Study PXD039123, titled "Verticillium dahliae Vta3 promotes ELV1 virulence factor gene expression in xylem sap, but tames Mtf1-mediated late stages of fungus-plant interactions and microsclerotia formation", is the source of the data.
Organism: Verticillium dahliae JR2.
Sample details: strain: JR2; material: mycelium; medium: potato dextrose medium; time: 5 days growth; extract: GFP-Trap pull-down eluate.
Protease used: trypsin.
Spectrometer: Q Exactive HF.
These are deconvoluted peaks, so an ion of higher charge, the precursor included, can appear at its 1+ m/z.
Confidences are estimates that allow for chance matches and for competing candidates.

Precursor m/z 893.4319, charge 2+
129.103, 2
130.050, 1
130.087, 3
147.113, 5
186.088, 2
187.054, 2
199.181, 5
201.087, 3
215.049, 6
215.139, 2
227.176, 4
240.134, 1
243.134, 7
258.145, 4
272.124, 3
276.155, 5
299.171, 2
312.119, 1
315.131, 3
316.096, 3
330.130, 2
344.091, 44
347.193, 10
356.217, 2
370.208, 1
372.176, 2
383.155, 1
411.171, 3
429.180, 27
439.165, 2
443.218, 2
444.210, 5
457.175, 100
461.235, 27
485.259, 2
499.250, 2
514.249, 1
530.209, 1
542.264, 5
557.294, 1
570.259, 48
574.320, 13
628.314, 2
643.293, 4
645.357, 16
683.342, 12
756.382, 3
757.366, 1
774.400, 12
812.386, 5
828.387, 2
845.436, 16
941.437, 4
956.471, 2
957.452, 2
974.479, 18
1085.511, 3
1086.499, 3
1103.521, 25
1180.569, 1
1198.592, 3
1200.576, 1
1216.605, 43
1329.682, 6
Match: C(+39.99)AELILEEAEALNAEK - 75%
Precursor neutral mass: 1784.849 Da
Explained peaks:
129.103	y1-H2O
130.087	y1-NH3
147.113	y1
186.088	int NA
187.054	a2
199.181	int LI-CO
201.087	int AE
215.049	b2
215.139	int EL-CO
227.176	int LI
243.134	int EL
258.145	y2-H2O
272.124	int AEA
276.155	y2
299.171	int ALN
312.119	int EEA-H2O
315.131	int NAE
316.096	a3
330.130	int EEA
344.091	b3
347.193	y3
356.217	int ELI
370.208	int ALNA
372.176	int LEE
429.180	a4
439.165	b4-H2O
444.210	y4-NH3
457.175	b4
461.235	y4
485.259	int ILEE
542.264	a5
557.294	y5-NH3
570.259	b5
574.320	y5
645.357	y6
683.342	b6
756.382	y7-H2O
757.366	y7-NH3
774.400	y7
812.386	b7
845.436	y8
941.437	b8
956.471	y9-H2O
957.452	y9-NH3
974.479	y9
1085.511	y10-H2O
1086.499	y10-NH3
1103.521	y10
1198.592	y11-H2O
1216.605	y11
1329.682	y12